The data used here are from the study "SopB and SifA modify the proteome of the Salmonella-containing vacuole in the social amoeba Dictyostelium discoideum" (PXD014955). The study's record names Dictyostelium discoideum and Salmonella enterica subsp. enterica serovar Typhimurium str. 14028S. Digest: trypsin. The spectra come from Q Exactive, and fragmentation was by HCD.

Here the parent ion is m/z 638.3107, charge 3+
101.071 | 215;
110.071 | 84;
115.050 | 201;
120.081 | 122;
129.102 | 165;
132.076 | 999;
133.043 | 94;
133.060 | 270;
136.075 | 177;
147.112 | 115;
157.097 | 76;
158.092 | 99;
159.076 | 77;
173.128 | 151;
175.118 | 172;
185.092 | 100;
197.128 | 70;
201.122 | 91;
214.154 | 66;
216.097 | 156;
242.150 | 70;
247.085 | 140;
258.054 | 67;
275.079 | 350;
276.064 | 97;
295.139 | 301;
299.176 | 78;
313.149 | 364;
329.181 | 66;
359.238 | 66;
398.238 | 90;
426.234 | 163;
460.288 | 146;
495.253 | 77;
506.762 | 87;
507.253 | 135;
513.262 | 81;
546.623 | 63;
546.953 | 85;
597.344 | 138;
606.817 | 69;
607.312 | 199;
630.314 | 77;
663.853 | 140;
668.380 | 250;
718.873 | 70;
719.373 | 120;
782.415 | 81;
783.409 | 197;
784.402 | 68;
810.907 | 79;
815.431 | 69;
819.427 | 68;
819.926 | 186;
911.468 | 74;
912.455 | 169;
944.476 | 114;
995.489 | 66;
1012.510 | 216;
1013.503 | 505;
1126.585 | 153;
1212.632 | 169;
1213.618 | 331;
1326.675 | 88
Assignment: NC[Carbamidomethyl]PSQLSITEN[Deamidated]AHTLAR [98%]
Mods: carbamidomethylation on C2 and deamidation on N11
Molecular formula: C78H129N25O29S
Intensity explained: 62%
Bond coverage: 12 of 16
Source protein: Fructose-bisphosphate aldolase (fba, Q86A67)
Residues: 152-168
Taxon: Dictyostelium discoideum
Precursor neutral mass: 1911.910 Da
Residues whose order the peaks leave open: N1-C2, P3-Q5, L15-A16
What each peak is:
ion	m/z
imm Q	101.071
imm H	110.071
imm C(cam)	133.043
int(PS-CO)	157.097
y(1)-NH3	158.092
int(LS-CO)	173.128
y(1)	175.118
int(PS)	185.092
int(LS)	201.122
int(QL-CO)	214.154
int(SQ)	216.097
int(QL)	242.150
a(2)	247.085
b(2)-NH3	258.054
b(2)	275.079
int(PSQ-H2O)	295.139
y(5) 2+	299.176
int(PSQ)	313.149
int(SQL)	329.181
y(3)	359.238
int(PSQL)	426.234
y(4)	460.288
y(9) 2+	507.253
int(PSQLS)	513.262
y(15) 3+	546.953
y(5)	597.344
y(11) 2+	607.312
y(12) 2+	663.853
y(6)	668.380
y(13)-H2O 2+	718.873
y(13)-NH3 2+	719.373
y(7)	783.409
y(15)-H2O 2+	810.907
y(15) 2+	819.926
y(8)	912.455
y(9)-H2O	995.489
y(9)	1013.503
y(10)	1126.585
y(11)	1213.618